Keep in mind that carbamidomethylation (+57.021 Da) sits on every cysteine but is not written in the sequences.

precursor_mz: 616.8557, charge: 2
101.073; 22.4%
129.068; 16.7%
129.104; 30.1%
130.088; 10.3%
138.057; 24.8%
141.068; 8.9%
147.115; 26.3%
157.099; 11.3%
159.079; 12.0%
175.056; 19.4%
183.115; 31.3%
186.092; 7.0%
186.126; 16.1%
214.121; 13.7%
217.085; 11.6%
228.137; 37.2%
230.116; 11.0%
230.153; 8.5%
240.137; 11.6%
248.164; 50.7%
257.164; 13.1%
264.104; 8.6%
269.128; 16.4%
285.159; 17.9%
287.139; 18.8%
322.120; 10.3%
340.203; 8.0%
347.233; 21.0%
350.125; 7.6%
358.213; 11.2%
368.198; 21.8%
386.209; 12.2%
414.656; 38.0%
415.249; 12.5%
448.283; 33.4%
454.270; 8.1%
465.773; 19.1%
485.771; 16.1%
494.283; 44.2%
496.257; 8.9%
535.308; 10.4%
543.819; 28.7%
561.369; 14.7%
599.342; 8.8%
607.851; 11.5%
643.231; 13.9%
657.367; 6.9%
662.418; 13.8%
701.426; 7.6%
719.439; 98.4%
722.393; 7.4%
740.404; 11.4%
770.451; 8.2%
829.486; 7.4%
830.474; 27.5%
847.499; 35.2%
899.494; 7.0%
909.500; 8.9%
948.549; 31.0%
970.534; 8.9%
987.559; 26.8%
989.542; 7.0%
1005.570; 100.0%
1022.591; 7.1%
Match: GAVGTQGTLTVTK 0.99
Mods: none
Molecular formula: C52H93N15O19
Error: +15.9 ppm
Bond coverage: 11 of 12
Taxon: Carnobacterium divergens
Observed mass: 1231.697 Da
Order taken from the database: G1-A2
Labelled peaks: a2 at 101.073, b2 at 129.068, y1-H2O at 129.104, y1-NH3 at 130.088, internal-GT-H2O at 141.068, y1 at 147.115, internal-VG at 157.099, internal-GT at 159.079, b3 at 228.137, internal-TQ at 230.116, y2-H2O at 230.153, y2 at 248.164, a4 at 257.164, internal-GTQ-H2O at 269.128, b4 at 285.159, internal-GTQ at 287.139, y3 at 347.233, a5 at 358.213, b5-H2O at 368.198, b5 at 386.209, y8-H2O 2+ at 415.249, y4 at 448.283, y9-H2O 2+ at 465.773, y10-H2O 2+ at 494.283, b6-H2O at 496.257, y11-H2O 2+ at 543.819, y5 at 561.369, precursor-H2O 2+ at 607.851, y6 at 662.418, y7-H2O at 701.426, y7 at 719.439, y8-H2O at 829.486, y8-NH3 at 830.474, y8 at 847.499, y9 at 948.549, y10-H2O at 987.559, y10 at 1005.570

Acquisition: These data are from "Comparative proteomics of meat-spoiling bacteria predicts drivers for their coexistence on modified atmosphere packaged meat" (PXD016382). The sample: material: bacterial cells; medium: meat simulation medium; time: exponential growth phase. The proteins were cleaved with trypsin. Peptides were fragmented with HCD and the spectra were recorded on Q Exactive HF-X.